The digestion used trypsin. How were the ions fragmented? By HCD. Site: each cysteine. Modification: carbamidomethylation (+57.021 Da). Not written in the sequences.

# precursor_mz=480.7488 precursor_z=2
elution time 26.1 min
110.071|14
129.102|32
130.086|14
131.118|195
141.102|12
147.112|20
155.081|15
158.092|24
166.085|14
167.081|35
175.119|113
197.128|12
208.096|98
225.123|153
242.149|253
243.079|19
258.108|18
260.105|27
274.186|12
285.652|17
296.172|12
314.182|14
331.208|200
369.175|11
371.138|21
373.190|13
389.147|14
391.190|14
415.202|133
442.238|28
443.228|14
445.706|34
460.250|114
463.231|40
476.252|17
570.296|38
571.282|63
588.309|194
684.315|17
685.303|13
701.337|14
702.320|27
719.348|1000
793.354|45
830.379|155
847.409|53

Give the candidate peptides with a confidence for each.
LQMQEGVR
Conf.: 0.99

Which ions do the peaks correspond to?
- 175.119: y1+
- 274.186: y2+
- 331.208: y3+
- 460.250: y4+
- 588.309: y5+
- 719.348: y6+
- 847.409: y7+
- 242.149: b2+
- 373.190: b3+
- 158.092: y1-NH3+
- 314.182: y3-NH3+
- 442.238: y4-H2O+
- 443.228: y4-NH3+
- 570.296: y5-H2O+
- 571.282: y5-NH3+
- 285.652: y5-H2O++
- 701.337: y6-H2O+
- 702.320: y6-NH3+
- 830.379: y7-NH3+
- 415.202: y7-H2O++
- 225.123: b2-NH3+
- 258.108: int QE
- 260.105: int QM
- 371.138: int MQE-H2O
- 389.147: int MQE